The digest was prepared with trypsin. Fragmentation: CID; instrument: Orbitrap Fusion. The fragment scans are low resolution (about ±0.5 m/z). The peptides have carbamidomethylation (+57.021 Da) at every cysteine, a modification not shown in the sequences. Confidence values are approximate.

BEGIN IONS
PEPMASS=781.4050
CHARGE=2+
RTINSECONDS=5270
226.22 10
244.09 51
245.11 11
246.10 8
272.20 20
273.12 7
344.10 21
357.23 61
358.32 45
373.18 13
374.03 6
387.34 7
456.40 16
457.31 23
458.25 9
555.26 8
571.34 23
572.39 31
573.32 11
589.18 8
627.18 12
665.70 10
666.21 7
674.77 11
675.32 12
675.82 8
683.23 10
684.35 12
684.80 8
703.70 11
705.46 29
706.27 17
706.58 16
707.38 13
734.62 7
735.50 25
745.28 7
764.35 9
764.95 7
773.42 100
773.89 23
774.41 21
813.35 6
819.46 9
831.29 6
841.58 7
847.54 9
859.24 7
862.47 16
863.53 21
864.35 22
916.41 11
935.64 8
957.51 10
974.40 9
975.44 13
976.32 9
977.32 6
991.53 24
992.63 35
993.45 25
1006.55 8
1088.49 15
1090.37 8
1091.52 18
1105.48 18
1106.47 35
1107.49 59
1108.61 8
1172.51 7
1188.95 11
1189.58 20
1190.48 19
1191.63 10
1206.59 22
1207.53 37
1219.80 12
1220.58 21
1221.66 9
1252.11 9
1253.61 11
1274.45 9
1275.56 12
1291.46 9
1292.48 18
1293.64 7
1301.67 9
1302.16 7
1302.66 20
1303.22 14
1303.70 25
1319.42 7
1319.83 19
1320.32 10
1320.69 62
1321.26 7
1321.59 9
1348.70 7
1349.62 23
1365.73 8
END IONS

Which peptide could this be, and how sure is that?
TLELNEQYDVLPK
Match probability: 0.99

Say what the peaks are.
y3 at 357.23; y2 at 244.09; b9 at 1106.47; y8 at 991.53; b5 or y5 at 571.34; b4 at 457.31; b3 at 344.10; y9 at 1105.48; y4 at 456.40; y7 at 862.47; b9-H2O or y9-NH3 at 1088.49; y2-H2O at 226.22; b6-NH3 at 683.23; b4 isotope at 458.25; b8-NH3 at 974.40; b11-NH3 at 1301.67

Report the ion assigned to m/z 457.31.
m/z 457.31 is due to b4, that is, the first 4 residues (TLEL), charge 1+.

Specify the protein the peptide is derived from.
Uncharacterized protein (AB1Y20_020647, A0AB34JY14), residues 106 to 118.

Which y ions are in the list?
y2, y3, y4, y7, y8 and y9.

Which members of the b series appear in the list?
b3, b4 and b9.